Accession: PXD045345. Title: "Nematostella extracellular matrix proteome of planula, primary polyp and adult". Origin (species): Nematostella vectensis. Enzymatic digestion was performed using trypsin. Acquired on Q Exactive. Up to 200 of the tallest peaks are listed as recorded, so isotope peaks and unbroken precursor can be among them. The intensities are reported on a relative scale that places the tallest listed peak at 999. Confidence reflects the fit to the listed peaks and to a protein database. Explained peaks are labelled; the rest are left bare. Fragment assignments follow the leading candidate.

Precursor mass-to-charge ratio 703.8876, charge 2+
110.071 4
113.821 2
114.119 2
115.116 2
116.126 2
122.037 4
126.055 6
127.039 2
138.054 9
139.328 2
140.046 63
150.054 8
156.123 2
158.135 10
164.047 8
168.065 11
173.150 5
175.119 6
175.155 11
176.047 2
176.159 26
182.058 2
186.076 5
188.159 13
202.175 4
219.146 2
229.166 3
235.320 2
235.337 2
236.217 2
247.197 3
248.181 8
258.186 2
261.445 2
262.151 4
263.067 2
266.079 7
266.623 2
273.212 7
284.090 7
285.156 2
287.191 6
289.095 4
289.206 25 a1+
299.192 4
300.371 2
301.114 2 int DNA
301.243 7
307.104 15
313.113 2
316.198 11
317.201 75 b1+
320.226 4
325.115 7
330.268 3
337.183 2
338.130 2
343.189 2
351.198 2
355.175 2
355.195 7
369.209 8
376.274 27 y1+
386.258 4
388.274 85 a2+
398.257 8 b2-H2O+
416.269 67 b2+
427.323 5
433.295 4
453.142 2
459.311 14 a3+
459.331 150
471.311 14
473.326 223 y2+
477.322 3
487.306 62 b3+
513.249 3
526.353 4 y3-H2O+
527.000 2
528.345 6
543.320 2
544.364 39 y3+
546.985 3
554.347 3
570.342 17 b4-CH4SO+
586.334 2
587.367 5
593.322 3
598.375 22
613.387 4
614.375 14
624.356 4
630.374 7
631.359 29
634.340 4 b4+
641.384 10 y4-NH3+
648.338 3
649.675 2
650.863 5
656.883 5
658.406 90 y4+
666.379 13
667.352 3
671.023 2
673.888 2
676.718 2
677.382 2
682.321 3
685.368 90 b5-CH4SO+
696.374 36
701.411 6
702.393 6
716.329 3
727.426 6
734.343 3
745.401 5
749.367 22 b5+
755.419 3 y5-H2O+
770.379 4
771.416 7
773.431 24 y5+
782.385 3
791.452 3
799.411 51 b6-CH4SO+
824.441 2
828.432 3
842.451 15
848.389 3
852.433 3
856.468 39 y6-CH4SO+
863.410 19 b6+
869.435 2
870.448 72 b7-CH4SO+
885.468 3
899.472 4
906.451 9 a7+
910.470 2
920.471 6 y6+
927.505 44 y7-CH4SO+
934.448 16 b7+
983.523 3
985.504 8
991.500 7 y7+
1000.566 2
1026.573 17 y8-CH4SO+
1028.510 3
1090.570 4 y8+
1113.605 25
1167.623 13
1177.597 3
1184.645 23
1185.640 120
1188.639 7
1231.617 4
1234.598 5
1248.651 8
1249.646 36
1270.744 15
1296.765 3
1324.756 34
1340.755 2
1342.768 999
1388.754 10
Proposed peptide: [TMT6plex]-SVAM[Oxidation]DNAPK[TMT6plex], firm, 99%
PTMs: a TMT 6/10/11-plex tag on the N-terminus, oxidation on M4 and a TMT 6/10/11-plex tag on K9
Chemical formula: C54[13C]8H105N13[15N]2O19S
Calculated mass: 1405.7641 Da
Bonds covered: 8 of 8
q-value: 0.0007
Protein: Tudor domain-containing protein (NEMVEDRAFT_v1g246510, A7SP53)
Location: 3076-3084
Stretches of unproven order: none